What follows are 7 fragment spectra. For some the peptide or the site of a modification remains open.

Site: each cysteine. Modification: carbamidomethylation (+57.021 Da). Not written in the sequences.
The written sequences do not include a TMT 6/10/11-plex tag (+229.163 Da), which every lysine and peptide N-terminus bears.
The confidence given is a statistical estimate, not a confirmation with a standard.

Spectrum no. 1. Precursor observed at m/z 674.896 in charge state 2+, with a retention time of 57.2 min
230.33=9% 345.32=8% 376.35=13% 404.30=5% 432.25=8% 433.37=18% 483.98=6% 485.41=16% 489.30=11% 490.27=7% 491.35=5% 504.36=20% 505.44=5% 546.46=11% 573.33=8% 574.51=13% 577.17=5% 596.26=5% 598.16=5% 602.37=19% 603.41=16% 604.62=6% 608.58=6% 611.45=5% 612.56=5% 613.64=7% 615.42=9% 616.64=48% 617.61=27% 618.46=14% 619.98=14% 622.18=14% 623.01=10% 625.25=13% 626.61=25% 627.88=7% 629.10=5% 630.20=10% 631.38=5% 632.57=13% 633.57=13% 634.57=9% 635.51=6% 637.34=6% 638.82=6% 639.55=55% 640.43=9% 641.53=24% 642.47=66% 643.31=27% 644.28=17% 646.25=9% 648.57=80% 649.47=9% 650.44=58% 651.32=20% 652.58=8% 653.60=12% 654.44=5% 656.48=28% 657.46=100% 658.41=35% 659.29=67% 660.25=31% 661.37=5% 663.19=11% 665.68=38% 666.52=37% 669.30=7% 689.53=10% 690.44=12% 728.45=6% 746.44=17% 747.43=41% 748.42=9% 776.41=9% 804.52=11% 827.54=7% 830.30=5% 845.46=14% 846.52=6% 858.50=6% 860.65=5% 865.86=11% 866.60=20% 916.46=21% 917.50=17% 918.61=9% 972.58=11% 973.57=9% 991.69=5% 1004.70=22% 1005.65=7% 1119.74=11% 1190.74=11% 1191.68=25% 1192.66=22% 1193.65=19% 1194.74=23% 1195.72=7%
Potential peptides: {"DSGIGSVAGK": 0.99}
Backbone bonds with an ion: 9 of 9 | Organism: Homo sapiens
Assignments:
- 376.35: y1
- 404.30: a2
- 432.25: b2
- 433.37: y2
- 489.30: b3
- 504.36: y3
- 505.44: y3 isotope
- 602.37: b4
- 603.41: y4
- 659.29: b5
- 660.25: b5 isotope
- 665.68: precursor-H2O 2+
- 690.44: y5
- 728.45: b6-H2O
- 746.44: b6
- 747.43: y6
- 748.42: y6 isotope
- 827.54: b7-H2O
- 845.46: b7
- 846.52: b7 isotope
- 860.65: y7
- 916.46: b8
- 917.50: y8
- 918.61: y8 isotope
- 1004.70: y9
- 1005.65: y9 isotope

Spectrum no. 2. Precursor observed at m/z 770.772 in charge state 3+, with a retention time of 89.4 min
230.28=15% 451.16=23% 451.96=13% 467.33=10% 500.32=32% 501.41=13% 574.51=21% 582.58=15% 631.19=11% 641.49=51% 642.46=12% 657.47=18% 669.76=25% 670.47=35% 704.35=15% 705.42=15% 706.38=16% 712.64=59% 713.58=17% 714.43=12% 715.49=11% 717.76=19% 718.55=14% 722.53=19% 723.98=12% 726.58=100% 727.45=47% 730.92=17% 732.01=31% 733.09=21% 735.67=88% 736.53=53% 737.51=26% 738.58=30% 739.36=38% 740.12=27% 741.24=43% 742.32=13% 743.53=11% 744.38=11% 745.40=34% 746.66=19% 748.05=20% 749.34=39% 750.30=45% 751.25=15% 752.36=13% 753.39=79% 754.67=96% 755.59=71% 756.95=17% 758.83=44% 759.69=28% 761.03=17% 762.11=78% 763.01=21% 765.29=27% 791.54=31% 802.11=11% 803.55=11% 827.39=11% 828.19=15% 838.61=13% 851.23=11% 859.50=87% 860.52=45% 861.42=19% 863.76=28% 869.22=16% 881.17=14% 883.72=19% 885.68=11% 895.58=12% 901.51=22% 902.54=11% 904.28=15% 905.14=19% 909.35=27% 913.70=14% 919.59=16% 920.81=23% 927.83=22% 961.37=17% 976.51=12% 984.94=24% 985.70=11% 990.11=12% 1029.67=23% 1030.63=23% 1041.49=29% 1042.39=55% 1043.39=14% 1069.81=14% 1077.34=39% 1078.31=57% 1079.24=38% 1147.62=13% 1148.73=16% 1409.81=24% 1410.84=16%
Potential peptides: {"LNSKPGPEGLPGMALGASR": 0.99}
Backbone bonds with an ion: 9 of 18 | Organism: Homo sapiens
Assignments:
- 500.32: b5 2+
- 574.51: y6
- 641.49: b8 2+
- 726.58: b10 2+
- 744.38: y8-H2O
- 762.11: y8
- 763.01: y8 isotope
- 803.55: b12 2+
- 859.50: y9
- 860.52: y9 isotope
- 869.22: b13 2+
- 901.51: b4
- 902.54: b4 isotope
- 927.83: y17 2+
- 961.37: b15 2+
- 1029.67: y11
- 1409.81: y15
- 1410.84: y15 isotope

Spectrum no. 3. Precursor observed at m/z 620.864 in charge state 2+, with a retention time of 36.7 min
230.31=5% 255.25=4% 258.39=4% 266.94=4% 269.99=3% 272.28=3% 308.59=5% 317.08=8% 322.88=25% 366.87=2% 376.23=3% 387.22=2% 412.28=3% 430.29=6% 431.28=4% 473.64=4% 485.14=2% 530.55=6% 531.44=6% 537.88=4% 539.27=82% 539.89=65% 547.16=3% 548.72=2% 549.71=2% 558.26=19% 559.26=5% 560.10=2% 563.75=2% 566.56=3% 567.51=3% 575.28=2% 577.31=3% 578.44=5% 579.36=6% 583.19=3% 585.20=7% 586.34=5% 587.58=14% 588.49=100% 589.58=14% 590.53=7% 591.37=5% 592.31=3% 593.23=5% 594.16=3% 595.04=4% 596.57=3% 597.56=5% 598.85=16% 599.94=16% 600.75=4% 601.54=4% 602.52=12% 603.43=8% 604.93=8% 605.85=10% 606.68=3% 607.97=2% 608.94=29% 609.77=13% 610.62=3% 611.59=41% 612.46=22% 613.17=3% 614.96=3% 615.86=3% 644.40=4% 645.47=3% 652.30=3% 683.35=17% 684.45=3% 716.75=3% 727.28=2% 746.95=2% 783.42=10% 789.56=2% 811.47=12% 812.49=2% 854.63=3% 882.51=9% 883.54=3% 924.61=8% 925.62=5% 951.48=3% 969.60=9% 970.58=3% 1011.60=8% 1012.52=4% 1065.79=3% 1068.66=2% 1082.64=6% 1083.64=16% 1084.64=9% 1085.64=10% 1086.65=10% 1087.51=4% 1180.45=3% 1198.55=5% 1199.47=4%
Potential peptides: {"SIQPQVSPR": 0.99}
Backbone bonds with an ion: 6 of 8 | Organism: Homo sapiens
Assignments:
- 272.28: y2
- 317.08: b1
- 412.28: b2-H2O
- 430.29: b2
- 558.26: b3
- 559.26: b3 isotope
- 611.59: precursor-H2O 2+
- 683.35: y6
- 684.45: y6 isotope
- 783.42: b5
- 811.47: y7
- 812.49: y7 isotope
- 882.51: b6
- 883.54: b6 isotope
- 924.61: y8
- 925.62: y8 isotope
- 951.48: b7-H2O
- 969.60: b7
- 970.58: b7 isotope

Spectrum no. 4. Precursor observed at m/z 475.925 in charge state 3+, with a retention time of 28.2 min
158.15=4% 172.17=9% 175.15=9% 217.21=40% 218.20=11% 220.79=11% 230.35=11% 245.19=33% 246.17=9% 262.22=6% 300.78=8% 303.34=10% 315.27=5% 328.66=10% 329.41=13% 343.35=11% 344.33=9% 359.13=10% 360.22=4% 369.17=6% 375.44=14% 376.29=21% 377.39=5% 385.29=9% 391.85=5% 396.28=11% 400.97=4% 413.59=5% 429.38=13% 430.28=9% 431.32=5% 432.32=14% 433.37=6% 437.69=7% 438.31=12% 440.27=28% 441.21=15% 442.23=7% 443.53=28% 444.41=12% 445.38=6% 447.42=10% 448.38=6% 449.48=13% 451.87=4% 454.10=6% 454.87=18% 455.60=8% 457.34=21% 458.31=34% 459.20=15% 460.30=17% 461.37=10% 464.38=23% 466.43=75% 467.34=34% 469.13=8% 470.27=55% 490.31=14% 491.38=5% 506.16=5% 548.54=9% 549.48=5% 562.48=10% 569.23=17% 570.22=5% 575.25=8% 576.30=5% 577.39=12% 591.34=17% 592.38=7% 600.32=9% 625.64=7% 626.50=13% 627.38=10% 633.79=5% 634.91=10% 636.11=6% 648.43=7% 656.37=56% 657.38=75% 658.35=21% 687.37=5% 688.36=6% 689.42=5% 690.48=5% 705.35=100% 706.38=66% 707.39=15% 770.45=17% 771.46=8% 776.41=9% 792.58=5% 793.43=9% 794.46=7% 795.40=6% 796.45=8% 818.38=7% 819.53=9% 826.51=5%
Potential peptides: {"LEQGLSEHQR": 0.99}
Backbone bonds with an ion: 8 of 9 | Organism: Homo sapiens
Assignments:
- 175.15: y1
- 220.79: y3 2+
- 315.27: a1
- 328.66: y5 2+
- 343.35: b1
- 385.29: y6 2+
- 429.38: b6 2+
- 440.27: y3
- 470.27: precursor-H2O 3+
- 562.48: b8 2+
- 569.23: y4
- 570.22: y4 isotope
- 600.32: b3
- 626.50: b9 2+
- 656.37: y5
- 657.38: b4
- 658.35: b4 isotope
- 770.45: b5
- 771.46: b5 isotope
- 826.51: y7

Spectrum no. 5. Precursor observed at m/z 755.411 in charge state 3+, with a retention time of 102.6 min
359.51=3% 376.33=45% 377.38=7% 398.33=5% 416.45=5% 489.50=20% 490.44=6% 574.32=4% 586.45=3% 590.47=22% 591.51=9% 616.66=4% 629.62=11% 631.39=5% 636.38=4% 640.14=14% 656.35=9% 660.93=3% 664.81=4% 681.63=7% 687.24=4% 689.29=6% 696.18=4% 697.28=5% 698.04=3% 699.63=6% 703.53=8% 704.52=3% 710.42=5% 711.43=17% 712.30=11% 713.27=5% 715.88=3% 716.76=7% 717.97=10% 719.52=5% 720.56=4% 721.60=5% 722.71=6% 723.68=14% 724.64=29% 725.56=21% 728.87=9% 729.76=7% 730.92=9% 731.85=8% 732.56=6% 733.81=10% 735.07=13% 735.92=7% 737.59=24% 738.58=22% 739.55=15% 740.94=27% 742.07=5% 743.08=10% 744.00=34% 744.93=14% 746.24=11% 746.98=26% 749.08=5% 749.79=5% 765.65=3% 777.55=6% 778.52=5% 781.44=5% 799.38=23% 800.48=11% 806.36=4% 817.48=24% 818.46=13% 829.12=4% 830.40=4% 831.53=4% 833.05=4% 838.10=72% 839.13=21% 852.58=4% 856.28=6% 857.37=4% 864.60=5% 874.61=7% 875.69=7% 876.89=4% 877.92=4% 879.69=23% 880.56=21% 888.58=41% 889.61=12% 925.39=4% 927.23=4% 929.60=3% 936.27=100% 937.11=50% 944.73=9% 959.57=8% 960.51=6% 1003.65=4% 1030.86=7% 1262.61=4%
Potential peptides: {"GSSGEGLPFAEEGNLTIK": 0.90}
Backbone bonds with an ion: 7 of 17 | Organism: Homo sapiens
Assignments:
- 376.33: y1
- 377.38: y1 isotope
- 489.50: y2
- 490.44: y2 isotope
- 590.47: y3
- 591.51: y3 isotope
- 631.39: b11 2+
- 703.53: y4
- 724.64: y11 2+ or b13 2+
- 799.38: b7-H2O
- 800.48: b7-H2O isotope
- 817.48: b7
- 818.46: b7 isotope
- 838.10: b15 2+
- 874.61: y6
- 879.69: b16-H2O 2+
- 888.58: b16 2+
- 936.27: b17-H2O 2+
- 1003.65: y7

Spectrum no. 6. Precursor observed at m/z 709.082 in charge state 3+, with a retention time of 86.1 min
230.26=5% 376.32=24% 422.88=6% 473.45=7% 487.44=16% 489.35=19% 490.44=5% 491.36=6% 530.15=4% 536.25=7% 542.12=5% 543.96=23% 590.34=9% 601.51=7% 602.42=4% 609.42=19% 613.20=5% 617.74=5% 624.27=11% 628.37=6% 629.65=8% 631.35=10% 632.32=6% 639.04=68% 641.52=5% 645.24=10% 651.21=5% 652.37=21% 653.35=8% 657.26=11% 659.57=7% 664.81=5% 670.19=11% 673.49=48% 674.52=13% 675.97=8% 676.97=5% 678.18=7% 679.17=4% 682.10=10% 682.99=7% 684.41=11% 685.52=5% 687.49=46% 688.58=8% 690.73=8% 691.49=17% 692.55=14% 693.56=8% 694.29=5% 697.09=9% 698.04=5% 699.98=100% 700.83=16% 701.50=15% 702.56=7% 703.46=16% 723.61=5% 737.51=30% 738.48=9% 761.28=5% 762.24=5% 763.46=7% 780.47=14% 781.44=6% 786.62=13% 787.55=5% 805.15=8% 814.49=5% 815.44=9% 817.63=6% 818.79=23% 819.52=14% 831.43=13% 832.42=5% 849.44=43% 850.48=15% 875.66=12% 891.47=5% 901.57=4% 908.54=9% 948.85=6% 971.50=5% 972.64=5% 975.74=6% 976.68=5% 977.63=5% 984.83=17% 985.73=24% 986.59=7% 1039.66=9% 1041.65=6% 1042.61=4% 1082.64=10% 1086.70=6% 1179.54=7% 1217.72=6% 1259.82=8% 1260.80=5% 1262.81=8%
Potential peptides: {"KQEELMQQYLK": 0.99}
Backbone bonds with an ion: 8 of 10 | Organism: Homo sapiens
Assignments:
- 376.32: y1
- 487.44: b4 2+
- 489.35: y2
- 490.44: y2 isotope
- 543.96: b5 2+
- 609.42: b6 2+
- 641.52: y8 2+
- 652.37: y3
- 653.35: y3 isotope
- 673.49: b7 2+
- 687.49: a2
- 697.09: y9-H2O 2+
- 703.46: precursor-H2O 3+
- 737.51: b8 2+
- 763.46: y4-NH3
- 780.47: y4
- 781.44: y4 isotope
- 818.79: b9 2+
- 875.66: b10 2+
- 908.54: y5
- 1039.66: y6
- 1086.70: b5
- 1217.72: b6

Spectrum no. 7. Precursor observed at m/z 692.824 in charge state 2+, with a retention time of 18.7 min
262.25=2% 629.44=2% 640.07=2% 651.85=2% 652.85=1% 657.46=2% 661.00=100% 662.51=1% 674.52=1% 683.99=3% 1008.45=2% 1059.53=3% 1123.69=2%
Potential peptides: {"M[Oxidation]TAMANEESR": 0.55}
Assignments:
- 262.25: y2
- 683.99: precursor-H2O 2+

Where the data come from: The sample was prepared from Homo sapiens. The study identifies LRMDA as a Commander (Retriever) binding protein that links Commander to RAB32, and tests its role in melanosome biogenesis and oculocutaneous albinism type 7. GFP-trap interactomes of GFP-LRMDA (wild type and point mutants) versus GFP in RPE1-hTERT cells, and of GFP-VPS26C in MNT1 melanocytes, were quantified with TMT multiplexed proteomics. Proteins were digested with trypsin. Fragmentation used: CID. Expect fragment mass errors of up to 0.5 m/z.